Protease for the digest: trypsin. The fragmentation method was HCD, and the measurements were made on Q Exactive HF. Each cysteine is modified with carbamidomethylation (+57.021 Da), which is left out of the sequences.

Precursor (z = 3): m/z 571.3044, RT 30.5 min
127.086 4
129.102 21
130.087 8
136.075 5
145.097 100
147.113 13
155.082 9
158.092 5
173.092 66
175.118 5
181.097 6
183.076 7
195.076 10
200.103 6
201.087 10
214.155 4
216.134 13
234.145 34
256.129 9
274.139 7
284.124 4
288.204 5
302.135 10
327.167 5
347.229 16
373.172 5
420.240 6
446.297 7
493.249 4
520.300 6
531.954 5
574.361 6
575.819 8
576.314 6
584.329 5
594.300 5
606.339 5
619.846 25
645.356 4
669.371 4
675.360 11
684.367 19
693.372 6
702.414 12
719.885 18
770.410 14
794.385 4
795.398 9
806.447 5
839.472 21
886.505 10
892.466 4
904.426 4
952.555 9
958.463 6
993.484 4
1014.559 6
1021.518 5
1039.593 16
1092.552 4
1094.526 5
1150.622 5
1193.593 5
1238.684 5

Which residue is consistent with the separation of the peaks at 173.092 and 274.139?
Observed 101.047, residue mass 101.048, matched to threonine (T).

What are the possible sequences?
TATAEAQSLHQQVLSK
Posterior probability: 99%

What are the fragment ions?
y1 147.113
y2 234.145
y3 347.229
y4 446.297
y5 574.361
y6 702.414
y7 839.472
y7^2 420.240
y8 952.555
y9 1039.593
y9^2 520.300
y10^2 584.329
y11 1238.684
y11^2 619.846
y12^2 684.367
y13^2 719.885
y14^2 770.410
b2 173.092
b3 274.139
y1-H2O 129.102
y1-NH3 130.087
y2-H2O 216.134
y10-NH3 1150.622
y10-NH3^2 575.819
y12-H2O^2 675.360
b2-H2O 155.082
b3-H2O 256.129
b4-H2O 327.167
a2 145.097
int. AE-H2O 183.076
int. AQ 200.103
int. AE 201.087
int. TAE-H2O 284.124
int. TAE 302.135
int. ATAE 373.172
int. HQQV 493.249

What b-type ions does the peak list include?
b2 and b3.

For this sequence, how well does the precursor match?
From the calculated m/z, 571.3040, an error of +0.8 ppm follows.

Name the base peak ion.
m/z 145.097 represents a2, namely the first 2 residues (TA), charge 1+, minus CO.

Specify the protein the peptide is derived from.
Xin actin binding repeat containing 1 (XIRP1, A0A8D1GT57), residues 1076 to 1091 (shared; other genes: 1).